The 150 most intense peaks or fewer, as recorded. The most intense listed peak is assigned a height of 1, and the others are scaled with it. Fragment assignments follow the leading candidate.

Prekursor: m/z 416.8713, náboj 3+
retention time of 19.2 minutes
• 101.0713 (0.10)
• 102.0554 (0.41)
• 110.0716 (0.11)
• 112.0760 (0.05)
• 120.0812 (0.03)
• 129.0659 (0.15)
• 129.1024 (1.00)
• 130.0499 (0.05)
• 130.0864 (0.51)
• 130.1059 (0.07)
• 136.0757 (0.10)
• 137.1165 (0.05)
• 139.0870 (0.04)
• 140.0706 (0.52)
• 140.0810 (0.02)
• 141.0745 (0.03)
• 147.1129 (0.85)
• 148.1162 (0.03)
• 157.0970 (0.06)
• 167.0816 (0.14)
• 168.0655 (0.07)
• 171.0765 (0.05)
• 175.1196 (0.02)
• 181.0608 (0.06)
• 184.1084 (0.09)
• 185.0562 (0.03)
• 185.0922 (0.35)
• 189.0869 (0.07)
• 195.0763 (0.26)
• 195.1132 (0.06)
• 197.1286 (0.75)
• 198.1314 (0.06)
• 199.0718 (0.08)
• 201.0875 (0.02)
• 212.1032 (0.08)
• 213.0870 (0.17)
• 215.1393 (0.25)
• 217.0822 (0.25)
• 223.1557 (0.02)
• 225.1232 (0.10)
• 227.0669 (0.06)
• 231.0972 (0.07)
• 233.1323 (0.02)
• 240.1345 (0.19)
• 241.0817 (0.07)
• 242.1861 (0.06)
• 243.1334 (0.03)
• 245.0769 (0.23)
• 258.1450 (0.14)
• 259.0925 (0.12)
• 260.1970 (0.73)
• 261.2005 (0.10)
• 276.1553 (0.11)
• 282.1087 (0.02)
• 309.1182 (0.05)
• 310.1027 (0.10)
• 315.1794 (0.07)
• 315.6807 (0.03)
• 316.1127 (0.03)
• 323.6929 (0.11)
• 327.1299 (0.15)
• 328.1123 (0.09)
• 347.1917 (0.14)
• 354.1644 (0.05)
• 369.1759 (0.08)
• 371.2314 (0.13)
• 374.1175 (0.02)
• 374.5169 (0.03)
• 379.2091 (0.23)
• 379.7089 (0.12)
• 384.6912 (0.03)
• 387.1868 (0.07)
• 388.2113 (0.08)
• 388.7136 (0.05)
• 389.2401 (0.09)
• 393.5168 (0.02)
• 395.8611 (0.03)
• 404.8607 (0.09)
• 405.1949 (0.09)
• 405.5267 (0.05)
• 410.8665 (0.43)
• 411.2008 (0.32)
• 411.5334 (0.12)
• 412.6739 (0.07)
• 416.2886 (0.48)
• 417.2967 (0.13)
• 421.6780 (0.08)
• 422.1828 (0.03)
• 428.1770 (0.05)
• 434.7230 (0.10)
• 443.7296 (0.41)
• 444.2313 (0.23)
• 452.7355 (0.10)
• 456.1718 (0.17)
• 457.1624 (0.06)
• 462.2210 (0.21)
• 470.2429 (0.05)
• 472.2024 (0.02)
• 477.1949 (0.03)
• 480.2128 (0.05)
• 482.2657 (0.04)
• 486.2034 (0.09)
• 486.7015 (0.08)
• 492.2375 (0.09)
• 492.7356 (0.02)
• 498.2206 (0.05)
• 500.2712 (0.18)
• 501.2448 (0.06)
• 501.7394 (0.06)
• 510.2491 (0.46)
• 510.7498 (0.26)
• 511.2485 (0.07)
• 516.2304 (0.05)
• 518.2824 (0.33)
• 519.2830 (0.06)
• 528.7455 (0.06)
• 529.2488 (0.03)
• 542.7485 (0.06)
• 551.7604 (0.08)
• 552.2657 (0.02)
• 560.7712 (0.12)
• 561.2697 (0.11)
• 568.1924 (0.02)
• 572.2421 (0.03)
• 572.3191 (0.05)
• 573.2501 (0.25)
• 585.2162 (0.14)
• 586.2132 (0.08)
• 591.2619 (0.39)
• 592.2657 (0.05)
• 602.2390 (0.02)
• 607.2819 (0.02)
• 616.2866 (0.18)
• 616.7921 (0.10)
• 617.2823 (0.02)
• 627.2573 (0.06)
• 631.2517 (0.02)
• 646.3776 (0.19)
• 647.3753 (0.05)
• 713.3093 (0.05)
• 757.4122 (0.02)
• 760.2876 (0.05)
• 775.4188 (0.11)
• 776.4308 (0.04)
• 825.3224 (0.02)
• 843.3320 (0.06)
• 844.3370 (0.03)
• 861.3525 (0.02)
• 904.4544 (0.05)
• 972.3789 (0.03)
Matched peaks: 129.1024 -> y1-H2O, 147.1129 -> y1, 260.1970 -> y2, 130.0864 -> y1-NH3, 510.2491 -> y8^2, 410.8665 -> prec-H2O^3, 102.0554 -> immonium E, 443.7296 -> y7-H2O^2, 518.2824 -> y4, 411.2008 -> prec-H2O^3 iso1, 510.7498 -> y8^2 iso1, 215.1393 -> int. EL-CO, 217.0822 -> int. TD, 245.0769 -> int. DE, 444.2313 -> y7-H2O^2 iso1, 379.2091 -> y6-H2O^2, 240.1345 -> int. EK-H2O, 646.3776 -> y5, 500.2712 -> y4-H2O, 456.1718 -> b4-H2O, 213.0870 -> b2-NH3, 327.1299 -> b3-H2O, 258.1450 -> int. EK, 585.2162 -> b5-H2O, 371.2314 -> y3-H2O, 411.5334 -> prec-H2O^3 iso2, 560.7712 -> y9^2, 259.0925 -> int. EE, 379.7089 -> y6-H2O^2 iso1, 561.2697 -> y9^2 iso1, 775.4188 -> y6, 323.6929 -> y5^2, 101.0713 -> a1, 261.2005 -> y2 iso1, 225.1232 -> int. EL-H2O, 452.7355 -> y7^2, 486.2034 -> b8-H2O^2, 389.2401 -> y3, 328.1123 -> b3-NH3, 421.6780 -> b7-H2O^2, 199.0718 -> int. TD-H2O, 486.7015 -> b8-H2O^2 iso1, 388.2113 -> y6^2, 369.1759 -> int. EEK-H2O, 212.1032 -> b2-H2O, 387.1868 -> int. EEK, 315.1794 -> y5-NH3^2, 189.0869 -> int. TD-CO, 130.1059 -> y1-H2O iso1, 231.0972 -> int. EE-CO, 241.0817 -> int. EE-H2O, 511.2485 -> y8^2 iso2, 242.1861 -> y2-H2O, 501.2448 -> y8-H2O^2, 501.7394 -> y8-NH3^2, 843.3320 -> b7-NH3, 227.0669 -> int. DE-H2O, 542.7485 -> b9-H2O^2, 519.2830 -> y4 iso1, 516.2304 -> int. EEKE, 647.3753 -> y5 iso1, 388.7136 -> y6^2 iso1, 713.3093 -> b6-H2O, 904.4544 -> y7, 148.1162 -> y1 iso1, 972.3789 -> b8-NH3, 315.6807 -> y5-NH3^2 iso1, 243.1334 -> int. EL, 844.3370 -> b7-NH3 iso1, 422.1828 -> b7-H2O^2 iso1, 757.4122 -> y6-H2O, 374.1175 -> int. DEE
Proposed sequence: QTDEEKEELK, probability 99%
Modifications: none
Formula: C51H85N13O23
Monoisotopic mass: 1247.5881 Da
Precursor mass error: +3.2 ppm
Intensity explained: 62%
Source protein: Adipocyte enhancer-binding protein 1 (AEBP1, Q8IUX7)
Residues: 331-340
Organism: Homo sapiens
Measured neutral mass: 1247.592 Da
Order not shown by the fragments: none

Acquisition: Species sampled: Homo sapiens. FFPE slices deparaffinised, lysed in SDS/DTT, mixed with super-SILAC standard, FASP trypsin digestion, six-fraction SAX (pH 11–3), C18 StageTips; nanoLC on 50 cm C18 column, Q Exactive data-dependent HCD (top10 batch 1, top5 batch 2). Recorded for this sample: material: formalin-fixed paraffin-embedded tumor tissue; clinical group: diffuse large B-cell lymphoma; mixed: patient tumor and super-SILAC cell line standard; extract: tryptic peptides, strong anion exchange fractionation. Protein digestion was performed with trypsin. For these spectra the fragmentation method was HCD.